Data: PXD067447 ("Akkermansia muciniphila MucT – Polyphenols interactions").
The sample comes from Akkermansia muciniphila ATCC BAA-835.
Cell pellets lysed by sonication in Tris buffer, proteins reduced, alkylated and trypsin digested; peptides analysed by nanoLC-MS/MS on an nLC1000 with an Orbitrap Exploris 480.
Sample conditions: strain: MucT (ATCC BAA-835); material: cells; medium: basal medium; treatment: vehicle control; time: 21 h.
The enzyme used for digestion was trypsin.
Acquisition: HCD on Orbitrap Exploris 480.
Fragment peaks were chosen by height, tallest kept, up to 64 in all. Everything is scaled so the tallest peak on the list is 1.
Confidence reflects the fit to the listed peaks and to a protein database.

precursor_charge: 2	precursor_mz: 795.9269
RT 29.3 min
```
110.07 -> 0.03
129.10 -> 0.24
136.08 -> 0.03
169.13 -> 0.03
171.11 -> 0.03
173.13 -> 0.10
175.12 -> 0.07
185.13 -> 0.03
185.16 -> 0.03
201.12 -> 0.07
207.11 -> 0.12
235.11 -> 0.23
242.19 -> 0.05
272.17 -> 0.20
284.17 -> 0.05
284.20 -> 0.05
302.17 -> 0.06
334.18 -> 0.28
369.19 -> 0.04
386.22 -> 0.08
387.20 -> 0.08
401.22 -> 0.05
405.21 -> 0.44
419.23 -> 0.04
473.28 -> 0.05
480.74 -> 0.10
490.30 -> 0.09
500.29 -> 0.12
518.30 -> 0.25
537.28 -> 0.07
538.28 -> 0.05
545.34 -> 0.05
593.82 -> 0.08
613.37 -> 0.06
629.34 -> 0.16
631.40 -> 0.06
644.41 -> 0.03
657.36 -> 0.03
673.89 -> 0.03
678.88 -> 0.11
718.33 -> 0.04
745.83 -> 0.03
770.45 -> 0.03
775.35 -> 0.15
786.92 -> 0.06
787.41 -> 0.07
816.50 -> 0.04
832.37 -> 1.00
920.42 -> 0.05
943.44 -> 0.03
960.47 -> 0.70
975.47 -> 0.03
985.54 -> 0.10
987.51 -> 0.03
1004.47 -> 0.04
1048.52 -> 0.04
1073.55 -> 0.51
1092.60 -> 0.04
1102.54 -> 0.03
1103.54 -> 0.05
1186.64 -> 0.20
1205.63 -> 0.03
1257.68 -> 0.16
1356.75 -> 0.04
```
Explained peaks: 175.12 -> y1 +R, 386.22 -> y3 +PN, 718.33 -> y6 +SMN, 775.35 -> y7 +G, 832.37 -> y8 +G, 960.47 -> y9 +K, 480.74 -> y9++, 1073.55 -> y10 +L, 537.28 -> y10++, 1186.64 -> y11 +L, 593.82 -> y11++, 1257.68 -> y12 +A, 629.34 -> y12++, 1356.75 -> y13 +V, 678.88 -> y13++, 235.11 -> b2 +SF, 334.18 -> b3 +V, 405.21 -> b4 +A, 518.30 -> b5 +L, 816.50 -> b8 +LKG, 369.19 -> y3-NH3, 943.44 -> y9-NH3, 387.20 -> b4-H2O, 500.29 -> b5-H2O, 613.37 -> b6-H2O, 207.11 -> a2, 490.30 -> a5, 786.92 -> precursor-H2O++, 787.41 -> precursor-NH3++, 171.11 -> internal VA, 185.13 -> internal AL, 242.19 -> internal LK, 284.20 -> internal VAL
Proposed peptides: {"SFVALLKGGSMNPNR": 0.98}
Mods: none
Formula: C69H115N21O20S
Calculated mass: 1589.8348 Da
Precursor error: +2.8 ppm
Matched intensity: 77%
Bond coverage: 10 of 14
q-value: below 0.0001
Source protein: Sulfatase (Amuc_1755, B2UML7)
Location: 438-452
Taxon: Akkermansia muciniphila
Residues whose order the peaks leave open: S1-F2, S10-N12, P13-N14